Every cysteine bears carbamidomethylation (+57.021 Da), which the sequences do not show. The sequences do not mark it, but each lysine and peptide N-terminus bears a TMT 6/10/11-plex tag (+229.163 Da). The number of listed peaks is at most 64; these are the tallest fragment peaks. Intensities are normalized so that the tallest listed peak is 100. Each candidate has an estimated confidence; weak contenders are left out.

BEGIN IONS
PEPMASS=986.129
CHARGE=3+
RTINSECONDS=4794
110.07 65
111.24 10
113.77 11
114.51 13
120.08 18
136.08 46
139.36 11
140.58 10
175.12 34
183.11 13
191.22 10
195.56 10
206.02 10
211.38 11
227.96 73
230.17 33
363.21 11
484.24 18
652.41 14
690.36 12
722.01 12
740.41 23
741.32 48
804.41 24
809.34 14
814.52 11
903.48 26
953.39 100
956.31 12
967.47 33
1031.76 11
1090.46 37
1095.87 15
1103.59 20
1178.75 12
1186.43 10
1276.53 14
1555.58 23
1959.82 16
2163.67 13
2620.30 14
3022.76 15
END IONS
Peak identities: 175.12 is y1 | 741.32 is y5 | 953.39 is y7 | 1090.46 is y8 | 1276.53 is y9 | 690.36 is b4 | 804.41 is b5 | 967.47 is b6 | 740.41 is b5-CH4SO | 903.48 is b6-CH4SO | 1103.59 is b8-CH4SO | 110.07 is H immonium | 120.08 is F immonium | 136.08 is Y immonium | 230.17 is whole tag
Best match: AIM(+15.99)ENYISALNSQWHPDCFVCR, high
Modified residues: oxidation on M3
Chemical formula: C126[13C]4H195N34[15N]O38S3
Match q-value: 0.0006

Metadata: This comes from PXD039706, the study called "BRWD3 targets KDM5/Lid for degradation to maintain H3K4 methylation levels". Species: Drosophila melanogaster. Conditions of this sample: material: embryos; time: 18-24 h after egg laying; extract: anti-HA immunoprecipitation; mixed conditions: BRWD3-HA IP and Oregon-R control IP, 3 replicates each. Proteins were digested with trypsin. The fragmentation method was HCD, and the measurements were made on Orbitrap Fusion.